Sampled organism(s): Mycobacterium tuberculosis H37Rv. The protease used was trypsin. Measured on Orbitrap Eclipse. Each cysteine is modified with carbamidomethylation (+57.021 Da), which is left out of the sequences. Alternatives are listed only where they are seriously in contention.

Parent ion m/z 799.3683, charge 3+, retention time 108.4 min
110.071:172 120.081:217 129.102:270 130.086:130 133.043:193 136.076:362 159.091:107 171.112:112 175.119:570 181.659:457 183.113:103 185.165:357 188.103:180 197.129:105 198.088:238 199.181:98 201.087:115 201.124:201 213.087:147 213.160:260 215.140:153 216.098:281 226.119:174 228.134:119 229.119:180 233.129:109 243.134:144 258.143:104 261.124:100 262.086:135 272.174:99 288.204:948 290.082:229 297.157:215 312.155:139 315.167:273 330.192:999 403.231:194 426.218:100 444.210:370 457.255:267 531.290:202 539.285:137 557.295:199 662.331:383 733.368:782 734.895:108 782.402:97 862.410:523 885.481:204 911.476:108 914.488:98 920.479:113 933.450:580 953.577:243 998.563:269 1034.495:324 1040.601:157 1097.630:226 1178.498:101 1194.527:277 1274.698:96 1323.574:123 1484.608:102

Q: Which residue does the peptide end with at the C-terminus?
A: R (arginine).

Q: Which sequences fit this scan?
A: NTVEIVSGICECTAEAMQDLR [very strong]

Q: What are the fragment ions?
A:
- y2+, 288.204
- y6+, 733.368
- y8+, 933.450
- y1+, 175.119
- y7+, 862.410
- y5+, 662.331
- b4+, 444.210
- int. IV-CO, 185.165
- y9+, 1034.495
- b2+, 216.098
- y10+, 1194.527
- b3+, 315.167
- int. IV, 213.160
- b2-H2O+, 198.088
- int. CE, 290.082
- b3-H2O+, 297.157
- y4+, 531.290
- int. TV, 201.124
- b5+, 557.295
- y3+, 403.231
- C(cam) immonium, 133.043
- a2+, 188.103
- int. VE, 229.119
- int. EI-CO, 215.140
- int. EI, 243.134
- b5-H2O+, 539.285
- int. CT, 262.086
- y11+, 1323.574
- int. AE, 201.087
- int. GI, 171.112
- int. SGI, 258.143
- int. TV-H2O, 183.113
- b8-H2O+, 782.402

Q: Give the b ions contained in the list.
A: b2, b3, b4 and b5.